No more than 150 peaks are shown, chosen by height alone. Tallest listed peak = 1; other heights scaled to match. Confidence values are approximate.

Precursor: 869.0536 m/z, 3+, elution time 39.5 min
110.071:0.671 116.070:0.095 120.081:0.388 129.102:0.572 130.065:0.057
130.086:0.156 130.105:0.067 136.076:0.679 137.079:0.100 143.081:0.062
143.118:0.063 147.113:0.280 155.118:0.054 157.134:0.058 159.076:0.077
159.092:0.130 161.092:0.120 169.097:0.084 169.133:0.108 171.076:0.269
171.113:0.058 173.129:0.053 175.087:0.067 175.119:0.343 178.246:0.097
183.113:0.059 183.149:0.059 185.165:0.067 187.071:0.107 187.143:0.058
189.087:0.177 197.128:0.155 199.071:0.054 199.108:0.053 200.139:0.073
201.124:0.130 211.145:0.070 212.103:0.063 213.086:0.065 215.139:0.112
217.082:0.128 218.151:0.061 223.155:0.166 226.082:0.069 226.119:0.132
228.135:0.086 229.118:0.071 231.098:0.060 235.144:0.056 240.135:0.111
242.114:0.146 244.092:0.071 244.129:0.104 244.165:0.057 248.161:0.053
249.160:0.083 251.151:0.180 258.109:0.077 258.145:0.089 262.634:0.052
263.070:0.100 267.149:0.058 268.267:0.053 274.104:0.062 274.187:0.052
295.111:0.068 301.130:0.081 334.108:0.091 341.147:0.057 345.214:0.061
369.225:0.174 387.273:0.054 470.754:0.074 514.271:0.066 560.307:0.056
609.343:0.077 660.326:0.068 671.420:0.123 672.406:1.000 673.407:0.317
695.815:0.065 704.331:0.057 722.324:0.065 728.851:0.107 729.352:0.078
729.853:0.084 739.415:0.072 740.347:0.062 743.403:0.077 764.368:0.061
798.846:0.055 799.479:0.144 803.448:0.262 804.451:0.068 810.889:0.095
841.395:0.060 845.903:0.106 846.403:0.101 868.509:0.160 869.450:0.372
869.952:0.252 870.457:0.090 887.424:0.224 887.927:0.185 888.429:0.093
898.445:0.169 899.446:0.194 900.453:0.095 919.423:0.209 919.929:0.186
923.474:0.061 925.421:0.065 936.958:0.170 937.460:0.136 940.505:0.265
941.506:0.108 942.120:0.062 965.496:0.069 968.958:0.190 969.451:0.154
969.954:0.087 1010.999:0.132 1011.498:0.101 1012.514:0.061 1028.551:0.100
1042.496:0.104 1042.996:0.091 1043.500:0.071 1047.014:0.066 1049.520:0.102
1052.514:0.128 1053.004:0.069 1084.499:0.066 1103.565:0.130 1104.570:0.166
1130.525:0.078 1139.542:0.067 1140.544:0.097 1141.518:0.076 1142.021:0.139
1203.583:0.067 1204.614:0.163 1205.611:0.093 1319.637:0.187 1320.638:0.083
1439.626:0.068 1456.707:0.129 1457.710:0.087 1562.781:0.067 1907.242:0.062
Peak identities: 175.12 y1 | 672.41 y6 | 803.45 y7 | 940.51 y8 | 470.75 y8++ | 1103.57 y9 | 1204.61 y10 | 1319.64 y11 | 660.33 y11++ | 1456.71 y12 | 728.85 y12++ | 845.90 y14++ | 919.42 y15++ | 968.96 y16++ | 1042.50 y17++ | 189.09 b2 | 923.47 y8-NH3 | 887.42 y15-CH4SO++ | 936.96 y16-CH4SO++ | 171.08 b2-H2O | 242.11 b3-H2O | 161.09 a2 | 159.08 int SA | 169.13 int PV-CO | 173.13 int SI-CO | 183.11 int SI-H2O | 187.07 int AD | 187.14 int IT-CO | 197.13 int PV | 199.07 int DT-H2O | 201.12 int SI | 215.14 int IT | 217.08 int DT | 263.07 int DM[Oxidation] | 274.10 int SAD | 295.11 int M[Oxidation]F | 301.13 int YH | 334.11 int ADM[Oxidation] | 110.07 immonium H | 120.08 immonium F | 136.08 immonium Y | 137.08 immonium Y M+1 | 673.41 y6 M+1 | 729.35 y12++ M+1 | 729.85 y12++ M+2 | 804.45 y7 M+1 | 846.40 y14++ M+1 | 887.93 y15-CH4SO++ M+1 | 888.43 y15-CH4SO++ M+2 | 919.93 y15++ M+1 | 937.46 y16-CH4SO++ M+1 | 941.51 y8 M+1 | 969.45 y16++ M+1 | 969.95 y16++ M+2 | 1043.00 y17++ M+1 | 1043.50 y17++ M+2 | 1104.57 y9 M+1 | 1205.61 y10 M+1 | 1320.64 y11 M+1 | 1457.71 y12 M+1
Assignment: TSADM[Oxidation]FVM[Oxidation]AYHDTYHMPVSITR
Estimated confidence: 0.99
Alternative assignments: none found
Molecular formula: C113H169N29O36S3; Monoisotopic mass: 2604.1447 Da; Precursor mass error: -2.2 ppm; Intensity explained: 54%; Backbone bonds with an ion: 13 of 21; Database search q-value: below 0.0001; Stretches of unproven order: T1-S2, A3-M5, A9-Y10, P17-T21

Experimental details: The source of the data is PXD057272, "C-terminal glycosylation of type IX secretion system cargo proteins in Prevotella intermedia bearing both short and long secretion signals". In terms of species, the sample is from Prevotella intermedia ATCC 25611 = DSM 20706. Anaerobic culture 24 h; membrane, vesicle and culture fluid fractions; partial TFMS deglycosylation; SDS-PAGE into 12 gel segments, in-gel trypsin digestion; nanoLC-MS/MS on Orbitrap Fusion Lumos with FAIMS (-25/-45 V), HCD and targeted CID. Experimental condition: strain: ATCC 25611; medium: brain-heart infusion and tryptic soy broth with hemin, vitamin K and cysteine; time: 24 h growth. Digestion: trypsin. For these measurements the instrument was Orbitrap Fusion Lumos.